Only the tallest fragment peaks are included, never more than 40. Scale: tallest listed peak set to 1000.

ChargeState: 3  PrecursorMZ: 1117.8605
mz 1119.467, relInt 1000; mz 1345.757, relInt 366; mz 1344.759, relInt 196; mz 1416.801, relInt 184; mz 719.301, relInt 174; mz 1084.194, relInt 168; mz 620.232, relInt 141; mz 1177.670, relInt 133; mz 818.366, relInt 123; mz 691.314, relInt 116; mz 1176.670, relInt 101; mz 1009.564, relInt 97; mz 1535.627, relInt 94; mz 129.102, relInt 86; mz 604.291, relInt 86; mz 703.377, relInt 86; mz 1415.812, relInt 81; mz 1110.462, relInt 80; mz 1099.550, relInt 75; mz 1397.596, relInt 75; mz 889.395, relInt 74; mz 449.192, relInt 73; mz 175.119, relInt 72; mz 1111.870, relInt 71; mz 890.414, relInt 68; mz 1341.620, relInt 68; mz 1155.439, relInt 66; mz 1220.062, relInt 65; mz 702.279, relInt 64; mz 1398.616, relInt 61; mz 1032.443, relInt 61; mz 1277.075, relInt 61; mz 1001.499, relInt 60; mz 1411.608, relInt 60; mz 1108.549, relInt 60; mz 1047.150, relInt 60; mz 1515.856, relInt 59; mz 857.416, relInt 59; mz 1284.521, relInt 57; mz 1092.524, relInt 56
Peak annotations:
175.119 → y1
449.192 → y3
1155.439 → y10
1397.596 → y12
1277.075 → y22++
1047.150 → y27+++
1001.499 → b9
857.416 → b15++
1111.870 → p-H2O+++
Top candidate: VLC[Carbamidomethyl]QGLKDSPC[Carbamidomethyl]QLE[Methyl]ALKLESC[Carbamidomethyl]GVTSDNC[Carbamidomethyl]R - unlikely / VLC[Carbamidomethyl]QGLKDSPC[Carbamidomethyl]QLEALKLE[Methyl]SC[Carbamidomethyl]GVTSDNC[Carbamidomethyl]R - unlikely
These differ only in where the modification sits.
Neutral mass: 3350.560 Da

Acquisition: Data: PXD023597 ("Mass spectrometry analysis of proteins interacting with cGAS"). The sample originates from Homo sapiens. Cell lysates immunoprecipitated with S-protein agarose; eluates separated by SDS-PAGE, whole lane cut into 2-mm slices, trypsin-digested, analysed by LC-MS/MS on an Orbitrap Elite; searched with Proteome Discoverer 2.3 against human UniProt. Experimental condition: strain: HEK293A; material: cell lysate immunoprecipitate; extract: S-protein agarose pull-down, SDS-PAGE gel slices, trypsin digest. Digestion enzyme: trypsin. Precursors were fragmented using HCD; instrument: LTQ Orbitrap Elite.